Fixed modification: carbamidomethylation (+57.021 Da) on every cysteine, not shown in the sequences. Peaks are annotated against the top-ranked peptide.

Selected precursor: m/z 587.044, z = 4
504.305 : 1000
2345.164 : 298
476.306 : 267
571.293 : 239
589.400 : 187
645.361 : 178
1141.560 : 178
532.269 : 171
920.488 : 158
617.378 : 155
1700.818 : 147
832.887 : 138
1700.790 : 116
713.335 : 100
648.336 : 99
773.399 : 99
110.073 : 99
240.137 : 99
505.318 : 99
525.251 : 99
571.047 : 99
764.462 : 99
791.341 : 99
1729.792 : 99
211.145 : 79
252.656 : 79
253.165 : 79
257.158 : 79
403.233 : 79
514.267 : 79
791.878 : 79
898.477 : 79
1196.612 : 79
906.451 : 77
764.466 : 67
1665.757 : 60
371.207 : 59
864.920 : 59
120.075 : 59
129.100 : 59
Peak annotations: 403.233 is y4, 532.269 is y5 +E, 645.361 is y6 +I, 920.488 is y8 +FQ, 791.341 is y13^2, 504.305 is b4, 252.656 is b4^2, 617.378 is b5 +I, 764.462 is b6 +F, 1141.560 is b9 +FDD, 571.293 is b9^2, 713.335 is b11^2 +HM(+15.99), 1700.790 is b13 +FQ, 129.100 is y1-H2O, 514.267 is y5-H2O, 525.251 is y9-H2O^2, 253.165 is b2-NH3, 476.306 is a4, 571.047 is parent-CH4SO^4, 110.073 is immonium H
Best match: IRPHIFFDDHM(+15.99)FQIEGAQK
P(correct): 90%
Also possible: none
Calculated monoisotopic mass: 2344.1423 Da; Intensity explained: 63%; Measured neutral mass: 2344.147 Da

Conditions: Taxonomy: Sus scrofa domesticus. Sample details: material: spermatozoa. Peptides were produced with trypsin as the protease. The instrument in this experiment was TripleTOF 5600.